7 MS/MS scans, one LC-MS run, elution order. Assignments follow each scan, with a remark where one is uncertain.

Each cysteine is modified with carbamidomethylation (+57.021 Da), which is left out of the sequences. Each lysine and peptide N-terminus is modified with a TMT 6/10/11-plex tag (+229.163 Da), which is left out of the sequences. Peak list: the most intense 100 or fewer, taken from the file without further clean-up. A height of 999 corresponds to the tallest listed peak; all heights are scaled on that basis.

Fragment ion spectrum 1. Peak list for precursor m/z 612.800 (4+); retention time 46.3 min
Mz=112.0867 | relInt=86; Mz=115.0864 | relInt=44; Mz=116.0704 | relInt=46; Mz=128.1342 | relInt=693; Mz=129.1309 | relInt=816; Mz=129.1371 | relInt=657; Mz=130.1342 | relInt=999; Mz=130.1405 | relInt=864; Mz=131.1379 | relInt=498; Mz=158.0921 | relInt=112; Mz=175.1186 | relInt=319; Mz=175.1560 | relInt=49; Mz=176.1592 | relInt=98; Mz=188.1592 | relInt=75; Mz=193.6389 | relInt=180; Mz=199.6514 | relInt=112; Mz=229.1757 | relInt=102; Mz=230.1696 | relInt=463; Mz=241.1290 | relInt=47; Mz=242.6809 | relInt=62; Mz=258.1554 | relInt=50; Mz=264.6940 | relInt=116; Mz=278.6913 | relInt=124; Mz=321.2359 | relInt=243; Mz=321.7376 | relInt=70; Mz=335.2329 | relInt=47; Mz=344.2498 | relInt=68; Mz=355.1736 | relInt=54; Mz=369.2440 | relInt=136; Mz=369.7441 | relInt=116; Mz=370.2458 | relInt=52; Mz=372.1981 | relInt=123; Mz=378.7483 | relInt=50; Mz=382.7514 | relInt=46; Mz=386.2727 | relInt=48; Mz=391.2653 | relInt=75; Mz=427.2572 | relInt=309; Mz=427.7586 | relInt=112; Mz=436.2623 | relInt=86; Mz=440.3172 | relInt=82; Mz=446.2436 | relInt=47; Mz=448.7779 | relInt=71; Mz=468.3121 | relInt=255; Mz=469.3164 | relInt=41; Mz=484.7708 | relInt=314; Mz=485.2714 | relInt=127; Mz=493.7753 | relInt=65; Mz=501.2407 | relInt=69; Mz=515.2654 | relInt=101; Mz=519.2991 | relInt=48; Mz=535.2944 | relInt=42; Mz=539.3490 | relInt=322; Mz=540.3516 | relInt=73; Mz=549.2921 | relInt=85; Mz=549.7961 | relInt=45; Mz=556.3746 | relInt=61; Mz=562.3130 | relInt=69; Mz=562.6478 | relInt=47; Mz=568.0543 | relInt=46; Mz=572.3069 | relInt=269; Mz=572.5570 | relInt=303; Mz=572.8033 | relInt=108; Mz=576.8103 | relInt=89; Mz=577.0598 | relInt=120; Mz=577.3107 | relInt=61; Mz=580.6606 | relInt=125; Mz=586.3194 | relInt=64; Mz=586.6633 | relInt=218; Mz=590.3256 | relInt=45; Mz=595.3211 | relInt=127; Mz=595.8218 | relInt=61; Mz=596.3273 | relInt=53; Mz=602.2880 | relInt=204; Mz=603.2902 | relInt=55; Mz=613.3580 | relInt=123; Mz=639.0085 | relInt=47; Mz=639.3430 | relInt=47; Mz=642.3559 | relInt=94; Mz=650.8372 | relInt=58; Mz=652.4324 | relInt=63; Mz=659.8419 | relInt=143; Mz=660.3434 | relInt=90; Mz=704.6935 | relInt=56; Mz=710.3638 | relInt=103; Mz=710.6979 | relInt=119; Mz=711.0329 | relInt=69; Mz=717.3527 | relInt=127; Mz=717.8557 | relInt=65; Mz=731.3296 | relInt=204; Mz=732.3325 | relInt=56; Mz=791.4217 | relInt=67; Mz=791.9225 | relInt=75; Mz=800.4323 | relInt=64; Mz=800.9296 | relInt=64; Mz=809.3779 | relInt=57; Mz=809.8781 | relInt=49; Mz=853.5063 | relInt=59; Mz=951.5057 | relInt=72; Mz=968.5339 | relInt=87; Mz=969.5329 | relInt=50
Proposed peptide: RVALS[Phospho]DDETKETENM[Oxidation]R (95%)
Measured neutral mass: 2447.171 Da; Order not shown by the fragments: V2-A3, S5-M15
Explained peaks: {"112.0867": "immonium R-17", "128.1342": "reporter ion", "129.1309": "reporter ion", "129.1371": "reporter ion", "130.1342": "reporter ion", "130.1405": "reporter ion", "131.1379": "reporter ion", "158.0921": "y1-17", "175.1186": "y1", "193.6389": "b1(2+)", "230.1696": "cleaved tag", "258.1554": "y2-64", "278.6913": "b3(2+)", "335.2329": "b4(2+)", "372.1981": "y3-64", "386.2727": "b1", "427.2572": "b6-98(2+)", "427.7586": "b6-98(2+)+i", "468.3121": "b2-17", "469.3164": "b2-17+i", "484.7708": "b7-98(2+)", "485.2714": "b7-98(2+)+i", "501.2407": "y4-64", "539.3490": "b3-17", "540.3516": "b3-17+i", "549.2921": "b8-98(2+)", "549.7961": "b8-98(2+)+i", "556.3746": "b3", "602.2880": "y5-64", "603.2902": "y5-64+i", "652.4324": "b4-17", "731.3296": "y6-64", "732.3325": "y6-64+i", "853.5063": "b6-98", "968.5339": "b7-98", "969.5329": "b7-98+i"}

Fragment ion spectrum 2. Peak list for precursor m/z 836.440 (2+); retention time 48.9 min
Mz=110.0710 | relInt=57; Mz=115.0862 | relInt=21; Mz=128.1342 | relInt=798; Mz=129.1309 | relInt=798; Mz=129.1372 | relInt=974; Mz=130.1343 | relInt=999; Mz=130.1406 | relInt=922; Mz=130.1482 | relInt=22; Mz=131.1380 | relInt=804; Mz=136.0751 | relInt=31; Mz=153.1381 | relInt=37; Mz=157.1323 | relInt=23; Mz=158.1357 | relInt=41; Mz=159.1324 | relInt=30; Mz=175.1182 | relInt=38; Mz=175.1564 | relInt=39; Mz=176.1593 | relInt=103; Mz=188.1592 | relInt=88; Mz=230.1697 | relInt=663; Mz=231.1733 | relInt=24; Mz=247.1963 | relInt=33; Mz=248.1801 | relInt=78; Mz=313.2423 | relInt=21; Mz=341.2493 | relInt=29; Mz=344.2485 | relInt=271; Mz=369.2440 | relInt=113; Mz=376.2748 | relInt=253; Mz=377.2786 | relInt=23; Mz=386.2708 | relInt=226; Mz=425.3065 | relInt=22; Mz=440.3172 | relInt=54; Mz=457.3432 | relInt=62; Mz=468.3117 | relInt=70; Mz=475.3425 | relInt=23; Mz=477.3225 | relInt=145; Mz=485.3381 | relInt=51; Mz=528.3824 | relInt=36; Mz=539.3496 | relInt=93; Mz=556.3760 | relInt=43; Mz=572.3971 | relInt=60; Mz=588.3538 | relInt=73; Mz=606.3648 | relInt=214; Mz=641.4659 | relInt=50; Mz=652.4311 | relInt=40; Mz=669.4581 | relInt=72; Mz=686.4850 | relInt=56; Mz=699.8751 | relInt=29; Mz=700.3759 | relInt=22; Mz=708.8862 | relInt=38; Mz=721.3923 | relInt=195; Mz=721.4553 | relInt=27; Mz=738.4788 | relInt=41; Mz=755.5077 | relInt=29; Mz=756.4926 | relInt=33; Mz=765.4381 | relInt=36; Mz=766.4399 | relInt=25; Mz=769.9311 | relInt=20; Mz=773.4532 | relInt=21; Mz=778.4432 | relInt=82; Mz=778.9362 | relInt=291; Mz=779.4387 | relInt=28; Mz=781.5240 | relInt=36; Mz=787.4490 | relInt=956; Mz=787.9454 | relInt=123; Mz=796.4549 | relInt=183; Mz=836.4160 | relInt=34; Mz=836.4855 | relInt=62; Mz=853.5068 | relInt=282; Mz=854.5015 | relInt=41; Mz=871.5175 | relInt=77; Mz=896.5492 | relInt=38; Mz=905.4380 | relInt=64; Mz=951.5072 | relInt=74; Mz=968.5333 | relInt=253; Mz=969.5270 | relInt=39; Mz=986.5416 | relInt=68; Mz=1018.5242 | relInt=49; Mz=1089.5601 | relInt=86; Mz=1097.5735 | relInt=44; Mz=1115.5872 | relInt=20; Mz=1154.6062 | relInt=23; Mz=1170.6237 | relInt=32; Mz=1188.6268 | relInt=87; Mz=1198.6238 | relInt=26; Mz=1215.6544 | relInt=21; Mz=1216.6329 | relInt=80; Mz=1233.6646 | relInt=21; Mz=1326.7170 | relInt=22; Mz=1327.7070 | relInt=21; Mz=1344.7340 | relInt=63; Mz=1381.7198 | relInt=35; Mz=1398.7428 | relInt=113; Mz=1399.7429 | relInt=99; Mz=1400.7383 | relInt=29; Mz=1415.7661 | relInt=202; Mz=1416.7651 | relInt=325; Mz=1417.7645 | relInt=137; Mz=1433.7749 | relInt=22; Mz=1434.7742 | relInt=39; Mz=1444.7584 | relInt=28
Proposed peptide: RVALS[Phospho]DDETK (99%)
Measured neutral mass: 1670.865 Da; Order not shown by the fragments: S5-D6
Explained peaks: {"128.1342": "reporter ion", "129.1309": "reporter ion", "129.1372": "reporter ion", "130.1343": "reporter ion", "130.1406": "reporter ion", "130.1482": "reporter ion", "131.1380": "reporter ion", "230.1697": "cleaved tag", "231.1733": "cleaved tag+i", "376.2748": "y1", "377.2786": "y1+i", "386.2708": "b1", "457.3432": "a2", "468.3117": "b2-17", "477.3225": "y2", "485.3381": "b2", "528.3824": "a3", "539.3496": "b3-17", "556.3760": "b3", "588.3538": "y3-18", "606.3648": "y3", "641.4659": "a4", "652.4311": "b4-17", "669.4581": "b4", "721.3923": "y4", "738.4788": "b5-98", "787.4490": "prec-98(2+)", "787.9454": "prec-98(2+)+i", "853.5068": "b6-98", "905.4380": "y6-98", "968.5333": "b7-98", "1018.5242": "y7-98", "1089.5601": "y8-98", "1097.5735": "b8-98", "1188.6268": "y9-98", "1198.6238": "b9-98"}

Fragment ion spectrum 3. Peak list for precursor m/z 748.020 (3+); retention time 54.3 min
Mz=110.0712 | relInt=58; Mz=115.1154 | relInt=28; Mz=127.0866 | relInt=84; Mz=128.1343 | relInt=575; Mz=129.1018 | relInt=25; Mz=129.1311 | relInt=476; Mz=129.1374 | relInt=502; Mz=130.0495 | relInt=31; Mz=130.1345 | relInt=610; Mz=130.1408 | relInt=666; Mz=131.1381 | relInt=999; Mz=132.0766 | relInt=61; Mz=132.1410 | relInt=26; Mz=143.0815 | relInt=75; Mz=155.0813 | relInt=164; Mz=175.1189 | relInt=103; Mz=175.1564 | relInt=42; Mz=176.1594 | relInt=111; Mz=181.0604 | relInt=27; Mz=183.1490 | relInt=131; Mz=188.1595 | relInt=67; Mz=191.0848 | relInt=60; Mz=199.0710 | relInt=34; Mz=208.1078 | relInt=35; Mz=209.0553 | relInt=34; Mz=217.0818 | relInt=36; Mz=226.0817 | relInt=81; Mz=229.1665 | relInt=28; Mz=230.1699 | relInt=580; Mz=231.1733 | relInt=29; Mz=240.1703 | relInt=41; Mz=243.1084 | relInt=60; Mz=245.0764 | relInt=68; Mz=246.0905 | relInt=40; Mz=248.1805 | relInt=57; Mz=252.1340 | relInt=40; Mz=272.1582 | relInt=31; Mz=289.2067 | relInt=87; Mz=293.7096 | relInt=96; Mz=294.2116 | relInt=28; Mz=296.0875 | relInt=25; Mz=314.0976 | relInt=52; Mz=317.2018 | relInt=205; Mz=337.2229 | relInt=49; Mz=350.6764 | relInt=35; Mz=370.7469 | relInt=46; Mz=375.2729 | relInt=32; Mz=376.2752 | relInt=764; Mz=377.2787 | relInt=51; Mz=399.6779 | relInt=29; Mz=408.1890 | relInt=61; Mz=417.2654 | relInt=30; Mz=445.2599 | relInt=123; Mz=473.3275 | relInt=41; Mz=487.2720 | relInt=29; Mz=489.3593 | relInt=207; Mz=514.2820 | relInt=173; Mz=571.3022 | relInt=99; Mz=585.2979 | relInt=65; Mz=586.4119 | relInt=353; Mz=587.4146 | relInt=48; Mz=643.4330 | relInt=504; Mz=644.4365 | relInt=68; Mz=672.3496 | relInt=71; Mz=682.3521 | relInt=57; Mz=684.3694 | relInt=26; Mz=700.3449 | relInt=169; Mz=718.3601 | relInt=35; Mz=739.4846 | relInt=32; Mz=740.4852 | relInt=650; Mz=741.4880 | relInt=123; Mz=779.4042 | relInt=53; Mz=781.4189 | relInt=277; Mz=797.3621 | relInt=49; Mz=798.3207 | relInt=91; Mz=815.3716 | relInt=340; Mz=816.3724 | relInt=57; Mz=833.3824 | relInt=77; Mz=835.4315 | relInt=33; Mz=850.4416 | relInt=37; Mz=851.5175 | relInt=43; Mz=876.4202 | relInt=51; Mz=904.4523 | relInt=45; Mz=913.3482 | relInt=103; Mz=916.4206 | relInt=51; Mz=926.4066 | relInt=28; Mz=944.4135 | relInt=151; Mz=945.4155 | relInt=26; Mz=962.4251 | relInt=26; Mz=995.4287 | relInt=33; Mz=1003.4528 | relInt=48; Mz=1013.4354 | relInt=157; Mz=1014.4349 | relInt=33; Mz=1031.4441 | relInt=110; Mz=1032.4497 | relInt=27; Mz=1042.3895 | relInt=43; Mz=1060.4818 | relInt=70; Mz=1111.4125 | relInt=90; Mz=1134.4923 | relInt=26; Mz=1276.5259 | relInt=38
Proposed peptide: SQS[Phospho]GEDESMNQPGPIK (99%)
Measured neutral mass: 2241.038 Da; Order not shown by the fragments: S3-E5, S8-Q11
Explained peaks: {"127.0866": "internal PG-28", "128.1343": "reporter ion", "129.1311": "reporter ion", "129.1374": "reporter ion", "130.1345": "reporter ion", "130.1408": "reporter ion", "131.1381": "reporter ion", "132.1410": "reporter ion+i", "155.0813": "internal PG", "199.0710": "internal ES-18", "217.0818": "internal ES", "230.1699": "cleaved tag", "231.1733": "cleaved tag+i", "243.1084": "internal NQ", "245.0764": "internal ED", "246.0905": "internal MN", "252.1340": "internal PGP", "289.2067": "a1", "293.7096": "y3(2+)", "294.2116": "y3(2+)+i", "317.2018": "b1", "370.7469": "y5(2+)", "376.2752": "y1", "377.2787": "y1+i", "417.2654": "a2", "445.2599": "b2", "489.3593": "y2", "514.2820": "b3-98", "571.3022": "b4-98", "586.4119": "y3", "587.4146": "y3+i", "643.4330": "y4", "644.4365": "y4+i", "700.3449": "b5-98", "740.4852": "y5", "741.4880": "y5+i", "798.3207": "b5", "815.3716": "b6-98", "816.3724": "b6-98+i", "851.5175": "y6-17", "913.3482": "b6", "944.4135": "b7-98", "945.4155": "b7-98+i", "1031.4441": "b8-98", "1032.4497": "b8-98+i", "1042.3895": "b7", "1111.4125": "b8-18", "1276.5259": "b10-98"}

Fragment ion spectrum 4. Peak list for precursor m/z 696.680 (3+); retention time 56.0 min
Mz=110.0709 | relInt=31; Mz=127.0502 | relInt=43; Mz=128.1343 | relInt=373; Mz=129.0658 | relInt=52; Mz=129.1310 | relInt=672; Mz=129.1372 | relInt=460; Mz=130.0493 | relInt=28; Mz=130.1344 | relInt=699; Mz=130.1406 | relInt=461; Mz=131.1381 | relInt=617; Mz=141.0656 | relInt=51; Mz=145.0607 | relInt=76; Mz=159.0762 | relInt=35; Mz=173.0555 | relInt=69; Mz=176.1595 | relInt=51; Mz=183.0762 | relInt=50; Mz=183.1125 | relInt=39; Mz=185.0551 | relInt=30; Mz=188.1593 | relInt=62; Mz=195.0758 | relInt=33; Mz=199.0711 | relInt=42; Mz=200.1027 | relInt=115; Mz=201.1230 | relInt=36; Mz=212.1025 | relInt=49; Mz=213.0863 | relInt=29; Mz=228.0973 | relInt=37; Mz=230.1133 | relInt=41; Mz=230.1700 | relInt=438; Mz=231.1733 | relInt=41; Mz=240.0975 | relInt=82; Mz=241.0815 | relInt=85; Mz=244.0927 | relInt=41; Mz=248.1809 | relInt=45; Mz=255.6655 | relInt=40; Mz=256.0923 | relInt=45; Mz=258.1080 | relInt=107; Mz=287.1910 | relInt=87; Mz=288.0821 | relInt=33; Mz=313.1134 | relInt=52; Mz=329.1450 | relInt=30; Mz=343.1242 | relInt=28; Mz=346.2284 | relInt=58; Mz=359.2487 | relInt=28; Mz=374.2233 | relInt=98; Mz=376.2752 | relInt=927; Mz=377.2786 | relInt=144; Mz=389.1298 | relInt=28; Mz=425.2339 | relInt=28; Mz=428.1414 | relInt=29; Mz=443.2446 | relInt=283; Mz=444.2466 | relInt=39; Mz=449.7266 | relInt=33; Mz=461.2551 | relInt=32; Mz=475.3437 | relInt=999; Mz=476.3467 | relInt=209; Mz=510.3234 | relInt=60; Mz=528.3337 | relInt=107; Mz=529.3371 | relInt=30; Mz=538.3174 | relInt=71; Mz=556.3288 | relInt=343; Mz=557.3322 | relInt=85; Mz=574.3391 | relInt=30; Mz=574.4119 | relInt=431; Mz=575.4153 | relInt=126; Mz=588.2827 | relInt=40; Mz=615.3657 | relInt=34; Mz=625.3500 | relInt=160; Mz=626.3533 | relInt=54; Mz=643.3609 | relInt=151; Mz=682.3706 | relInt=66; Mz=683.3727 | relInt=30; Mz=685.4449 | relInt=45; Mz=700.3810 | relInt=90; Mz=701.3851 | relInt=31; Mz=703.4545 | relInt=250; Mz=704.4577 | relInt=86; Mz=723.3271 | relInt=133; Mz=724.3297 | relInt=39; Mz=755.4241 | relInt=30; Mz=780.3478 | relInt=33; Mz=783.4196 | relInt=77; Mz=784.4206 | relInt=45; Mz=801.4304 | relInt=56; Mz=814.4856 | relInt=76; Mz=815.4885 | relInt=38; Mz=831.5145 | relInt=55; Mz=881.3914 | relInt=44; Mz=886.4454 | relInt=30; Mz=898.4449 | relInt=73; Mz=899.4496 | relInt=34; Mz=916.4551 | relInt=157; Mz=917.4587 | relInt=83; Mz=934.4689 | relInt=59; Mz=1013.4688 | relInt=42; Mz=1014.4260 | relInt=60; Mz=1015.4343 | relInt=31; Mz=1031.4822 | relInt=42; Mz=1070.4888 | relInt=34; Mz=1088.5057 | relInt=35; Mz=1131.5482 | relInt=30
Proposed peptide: GSSLSGT[Phospho]DDGAQEVVK (55%) / GSSLS[Phospho]GTDDGAQEVVK (30%) / GSS[Phospho]LSGTDDGAQEVVK (15%)
Measured neutral mass: 2087.018 Da
Explained peaks for the leading candidate: {"127.0502": "internal SG-18", "128.1343": "reporter ion", "129.0658": "internal GA", "129.1310": "reporter ion", "129.1372": "reporter ion", "130.1344": "reporter ion", "130.1406": "reporter ion", "131.1381": "reporter ion", "145.0607": "internal SG", "173.0555": "internal DG", "183.1125": "internal SL-18", "200.1027": "internal AQ", "201.1230": "internal SL", "230.1133": "internal QE-28", "230.1700": "cleaved tag", "231.1733": "cleaved tag+i", "240.0975": "internal QE-18", "244.0927": "internal DGA", "258.1080": "internal QE", "287.1910": "b1", "288.0821": "internal DDG", "329.1450": "internal AQE", "346.2284": "a2", "359.2487": "y1-17", "374.2233": "b2", "376.2752": "y1", "377.2786": "y1+i", "443.2446": "b3-18", "444.2466": "b3-18+i", "461.2551": "b3", "475.3437": "y2", "476.3467": "y2+i", "556.3288": "b4-18", "557.3322": "b4-18+i", "574.3391": "b4", "574.4119": "y3", "575.4153": "y3+i", "643.3609": "b5-18", "685.4449": "y4-18", "700.3810": "b6-18", "701.3851": "b6-18+i", "703.4545": "y4", "704.4577": "y4+i", "801.4304": "b7-98", "814.4856": "y5-17", "815.4885": "y5-17+i", "831.5145": "y5", "881.3914": "b7-18", "916.4551": "b8-98", "917.4587": "b8-98+i", "1014.4260": "b8", "1015.4343": "b8+i", "1031.4822": "b9-98", "1088.5057": "b10-98"}

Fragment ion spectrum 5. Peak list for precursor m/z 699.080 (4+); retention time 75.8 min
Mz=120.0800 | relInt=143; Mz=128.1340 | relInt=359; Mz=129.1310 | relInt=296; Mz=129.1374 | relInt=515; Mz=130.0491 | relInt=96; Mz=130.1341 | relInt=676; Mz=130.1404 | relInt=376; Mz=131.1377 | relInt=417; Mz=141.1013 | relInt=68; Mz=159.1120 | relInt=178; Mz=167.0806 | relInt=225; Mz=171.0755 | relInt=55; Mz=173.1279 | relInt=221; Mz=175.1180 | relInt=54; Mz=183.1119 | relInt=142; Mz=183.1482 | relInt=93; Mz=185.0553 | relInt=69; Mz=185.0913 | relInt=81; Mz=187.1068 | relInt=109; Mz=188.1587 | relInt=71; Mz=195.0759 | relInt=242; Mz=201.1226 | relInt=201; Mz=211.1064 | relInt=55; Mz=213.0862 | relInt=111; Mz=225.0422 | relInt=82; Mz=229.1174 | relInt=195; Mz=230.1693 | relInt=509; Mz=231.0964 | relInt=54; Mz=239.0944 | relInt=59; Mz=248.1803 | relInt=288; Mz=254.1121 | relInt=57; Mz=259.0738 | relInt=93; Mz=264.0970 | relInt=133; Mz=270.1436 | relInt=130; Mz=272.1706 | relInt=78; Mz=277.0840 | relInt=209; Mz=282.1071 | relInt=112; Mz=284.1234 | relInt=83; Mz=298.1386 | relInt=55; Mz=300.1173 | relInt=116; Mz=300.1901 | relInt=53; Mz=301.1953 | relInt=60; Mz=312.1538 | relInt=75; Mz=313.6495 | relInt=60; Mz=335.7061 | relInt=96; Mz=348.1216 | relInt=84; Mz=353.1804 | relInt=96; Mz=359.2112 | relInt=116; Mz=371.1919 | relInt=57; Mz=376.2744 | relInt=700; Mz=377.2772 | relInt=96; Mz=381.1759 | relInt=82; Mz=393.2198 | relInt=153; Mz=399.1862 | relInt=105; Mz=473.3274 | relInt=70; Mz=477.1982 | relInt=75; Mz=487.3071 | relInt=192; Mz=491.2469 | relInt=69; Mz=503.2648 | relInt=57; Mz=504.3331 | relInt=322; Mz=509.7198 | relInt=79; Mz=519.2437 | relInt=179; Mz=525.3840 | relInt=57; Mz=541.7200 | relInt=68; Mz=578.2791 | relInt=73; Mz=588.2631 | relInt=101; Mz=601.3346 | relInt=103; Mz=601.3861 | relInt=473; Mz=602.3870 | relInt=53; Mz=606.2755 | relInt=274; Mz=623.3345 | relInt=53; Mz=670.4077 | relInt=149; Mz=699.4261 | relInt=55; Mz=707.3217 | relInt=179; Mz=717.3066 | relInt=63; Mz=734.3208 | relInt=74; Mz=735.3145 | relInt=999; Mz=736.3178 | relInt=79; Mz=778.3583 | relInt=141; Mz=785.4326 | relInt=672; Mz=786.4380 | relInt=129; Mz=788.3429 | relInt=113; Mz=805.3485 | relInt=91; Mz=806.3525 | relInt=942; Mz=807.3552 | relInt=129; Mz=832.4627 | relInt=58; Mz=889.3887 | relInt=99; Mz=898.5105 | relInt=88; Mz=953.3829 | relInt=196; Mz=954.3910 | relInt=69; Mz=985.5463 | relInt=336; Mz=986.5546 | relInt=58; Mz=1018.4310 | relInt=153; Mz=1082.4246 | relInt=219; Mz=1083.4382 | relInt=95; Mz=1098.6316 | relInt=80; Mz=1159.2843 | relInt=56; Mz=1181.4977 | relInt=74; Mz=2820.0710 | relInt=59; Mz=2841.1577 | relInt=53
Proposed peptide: ECSEAM[Oxidation]EVETSVISIDS[Phospho]PQK (99%)
Measured neutral mass: 2792.291 Da; Order not shown by the fragments: E9-S17
Explained peaks: {"128.1340": "reporter ion", "129.1310": "reporter ion", "129.1374": "reporter ion", "130.1341": "reporter ion", "130.1404": "reporter ion", "131.1377": "reporter ion", "159.1120": "internal SV-28", "173.1279": "internal IS-28", "183.1119": "internal IS-18", "187.1068": "internal SV", "201.1226": "internal IS", "211.1064": "internal EV-18", "213.0862": "internal ET-18", "229.1174": "internal EV", "230.1693": "cleaved tag", "231.0964": "internal ET", "259.0738": "internal M[Oxidation]E-18", "277.0840": "internal M[Oxidation]E", "300.1901": "internal SVI", "301.1953": "y3(2+)", "335.7061": "y4-98(2+)", "348.1216": "internal EAM[Oxidation]", "359.2112": "b1", "376.2744": "y1", "377.2772": "y1+i", "393.2198": "y5-98(2+)", "487.3071": "y2-17", "491.2469": "a2", "504.3331": "y2", "519.2437": "b2", "578.2791": "a3", "588.2631": "b3-18", "601.3861": "y3", "602.3870": "y3+i", "606.2755": "b3", "670.4077": "y4-98", "707.3217": "a4", "717.3066": "b4-18", "735.3145": "b4", "736.3178": "b4+i", "778.3583": "a5", "785.4326": "y5-98", "786.4380": "y5-98+i", "788.3429": "b5-18", "806.3525": "b5", "807.3552": "b5+i", "889.3887": "b6-64", "898.5105": "y6-98", "953.3829": "b6", "954.3910": "b6+i", "985.5463": "y7-98", "986.5546": "y7-98+i", "1018.4310": "b7-64", "1082.4246": "b7", "1098.6316": "y8-98", "1181.4977": "b8"}

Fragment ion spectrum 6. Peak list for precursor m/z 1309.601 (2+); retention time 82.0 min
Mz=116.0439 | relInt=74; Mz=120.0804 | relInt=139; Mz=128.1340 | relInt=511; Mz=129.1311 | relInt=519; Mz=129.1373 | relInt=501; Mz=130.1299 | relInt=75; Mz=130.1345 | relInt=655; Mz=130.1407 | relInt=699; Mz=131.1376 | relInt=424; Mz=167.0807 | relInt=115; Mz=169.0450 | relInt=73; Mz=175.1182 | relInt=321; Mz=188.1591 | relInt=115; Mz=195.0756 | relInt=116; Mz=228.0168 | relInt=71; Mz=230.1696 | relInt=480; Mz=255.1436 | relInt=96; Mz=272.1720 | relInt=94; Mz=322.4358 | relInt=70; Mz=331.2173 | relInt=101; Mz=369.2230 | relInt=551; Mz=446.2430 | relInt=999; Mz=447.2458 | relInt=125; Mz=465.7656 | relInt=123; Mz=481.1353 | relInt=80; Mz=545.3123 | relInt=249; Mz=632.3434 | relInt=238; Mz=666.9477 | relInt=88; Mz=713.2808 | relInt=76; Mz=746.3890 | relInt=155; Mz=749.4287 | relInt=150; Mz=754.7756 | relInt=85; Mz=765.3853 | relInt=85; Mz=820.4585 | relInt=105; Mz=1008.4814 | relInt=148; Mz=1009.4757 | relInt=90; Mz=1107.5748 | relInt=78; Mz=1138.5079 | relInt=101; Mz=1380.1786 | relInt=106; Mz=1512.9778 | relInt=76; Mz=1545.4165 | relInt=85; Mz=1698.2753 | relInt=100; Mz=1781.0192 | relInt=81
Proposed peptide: TDVSNFDEEFTGEAPTLS[Phospho]PPR (85%) / TDVSNFDEEFTGEAPT[Phospho]LSPPR (10%)
Measured neutral mass: 2617.187 Da; Order not shown by the fragments: F6-D7, E8-S18
Explained peaks for the leading candidate: {"120.0804": "immonium F", "128.1340": "reporter ion", "129.1311": "reporter ion", "129.1373": "reporter ion", "130.1299": "reporter ion", "130.1345": "reporter ion", "130.1407": "reporter ion", "131.1376": "reporter ion", "175.1182": "y1", "230.1696": "cleaved tag", "255.1436": "y2-17", "272.1720": "y2", "331.2173": "b1", "369.2230": "y3", "446.2430": "b2", "447.2458": "b2+i", "545.3123": "b3", "632.3434": "b4", "746.3890": "b5", "749.4287": "y7-98", "820.4585": "y8-98", "1008.4814": "b7", "1009.4757": "b7+i", "1107.5748": "y11-98"}

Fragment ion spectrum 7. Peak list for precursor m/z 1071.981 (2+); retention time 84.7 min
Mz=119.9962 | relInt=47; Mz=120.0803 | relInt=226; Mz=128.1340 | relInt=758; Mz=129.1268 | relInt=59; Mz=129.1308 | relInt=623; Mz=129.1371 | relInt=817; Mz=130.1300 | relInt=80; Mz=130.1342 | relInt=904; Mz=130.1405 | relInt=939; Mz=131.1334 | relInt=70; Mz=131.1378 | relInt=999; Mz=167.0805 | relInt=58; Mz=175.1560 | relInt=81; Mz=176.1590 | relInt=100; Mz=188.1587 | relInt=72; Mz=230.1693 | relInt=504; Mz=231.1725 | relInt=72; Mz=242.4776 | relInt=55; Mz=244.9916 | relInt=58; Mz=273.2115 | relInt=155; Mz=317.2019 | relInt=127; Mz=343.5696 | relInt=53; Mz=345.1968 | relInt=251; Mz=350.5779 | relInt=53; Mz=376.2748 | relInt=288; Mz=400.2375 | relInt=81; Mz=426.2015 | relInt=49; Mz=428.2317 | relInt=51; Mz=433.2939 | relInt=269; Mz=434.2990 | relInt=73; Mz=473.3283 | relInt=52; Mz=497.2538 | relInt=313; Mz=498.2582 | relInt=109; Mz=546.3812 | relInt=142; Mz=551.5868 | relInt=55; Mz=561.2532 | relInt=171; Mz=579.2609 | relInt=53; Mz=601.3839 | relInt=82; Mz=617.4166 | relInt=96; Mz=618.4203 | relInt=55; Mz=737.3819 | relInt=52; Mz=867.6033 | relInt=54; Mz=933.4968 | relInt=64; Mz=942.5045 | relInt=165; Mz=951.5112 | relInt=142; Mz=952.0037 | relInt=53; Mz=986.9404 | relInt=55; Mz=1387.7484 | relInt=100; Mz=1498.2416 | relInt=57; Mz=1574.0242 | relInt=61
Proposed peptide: DM[Oxidation]SPLS[Phospho]ET[Phospho]EMALGK (30%) / DM[Oxidation]S[Phospho]PLS[Phospho]ETEMALGK (30%) / DM[Oxidation]S[Phospho]PLSET[Phospho]EMALGK (25%)
Measured neutral mass: 2141.947 Da
Explained peaks for the leading candidate: {"128.1340": "reporter ion", "129.1268": "reporter ion", "129.1308": "reporter ion", "129.1371": "reporter ion", "130.1300": "reporter ion", "130.1342": "reporter ion", "130.1405": "reporter ion", "131.1334": "reporter ion", "131.1378": "reporter ion", "230.1693": "cleaved tag", "231.1725": "cleaved tag+i", "317.2019": "a1", "345.1968": "b1", "376.2748": "y1", "428.2317": "b2-64", "433.2939": "y2", "434.2990": "y2+i", "546.3812": "y3", "561.2532": "b3-18", "579.2609": "b3", "617.4166": "y4", "618.4203": "y4+i"}

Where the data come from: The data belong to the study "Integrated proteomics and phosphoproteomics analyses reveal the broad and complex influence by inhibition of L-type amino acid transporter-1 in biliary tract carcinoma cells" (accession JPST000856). Source organism: Homo sapiens. Conditions of this sample: strain: KKU-100; material: biliary tract cancer cells; extract: IMAC phosphopeptide enrichment. Protease for the digest: trypsin. Mass spectrometer: Q Exactive.